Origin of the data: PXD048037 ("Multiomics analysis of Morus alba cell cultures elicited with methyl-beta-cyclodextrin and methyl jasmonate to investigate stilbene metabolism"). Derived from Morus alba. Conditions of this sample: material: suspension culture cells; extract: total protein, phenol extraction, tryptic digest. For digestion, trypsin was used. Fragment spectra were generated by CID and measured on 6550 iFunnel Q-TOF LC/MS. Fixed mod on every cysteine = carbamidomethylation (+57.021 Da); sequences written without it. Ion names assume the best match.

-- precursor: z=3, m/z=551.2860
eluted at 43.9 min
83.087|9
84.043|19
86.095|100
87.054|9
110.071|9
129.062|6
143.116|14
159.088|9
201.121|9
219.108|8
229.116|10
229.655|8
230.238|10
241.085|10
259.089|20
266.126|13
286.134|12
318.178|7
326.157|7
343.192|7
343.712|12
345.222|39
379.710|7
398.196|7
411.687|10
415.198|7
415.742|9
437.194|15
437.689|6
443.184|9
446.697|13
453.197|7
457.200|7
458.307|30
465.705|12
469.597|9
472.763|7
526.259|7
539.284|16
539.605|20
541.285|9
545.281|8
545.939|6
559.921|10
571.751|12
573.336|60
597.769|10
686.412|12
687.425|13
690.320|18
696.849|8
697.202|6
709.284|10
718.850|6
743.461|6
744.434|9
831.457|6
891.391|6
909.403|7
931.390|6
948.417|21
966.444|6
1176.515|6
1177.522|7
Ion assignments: 345.222 y3+, 458.307 y4+, 229.655 y4++, 573.336 y5+, 686.412 y6+, 343.712 y6++, 415.742 y8++, 472.763 y9++, 259.089 b2+, 411.687 b8++, 909.403 b9+, 966.444 b10+, 597.769 b12++, 241.085 b2-H2O+, 690.320 b7-H2O+, 891.391 b9-H2O+, 446.697 b9-NH3++, 948.417 b10-H2O+, 1176.515 b12-H2O+, 1177.522 b12-NH3+, 545.281 parent-H2O+++, 201.121 internal-LD-CO, 229.116 internal-LD, 84.043 E-H2O immonium, 86.095 L/I immonium, 87.054 N immonium, 110.071 H immonium
ID: EELAHGANSGLDIAVR
Est. probability: 0.99
Formula: C69H114N22O25 | Explained intensity: 58% | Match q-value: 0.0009 | From protein: L-ascorbate peroxidase (APX, A0A2P1EDR3) | Residues: 64-79 | Order taken from the database: L3-A7, A14-R16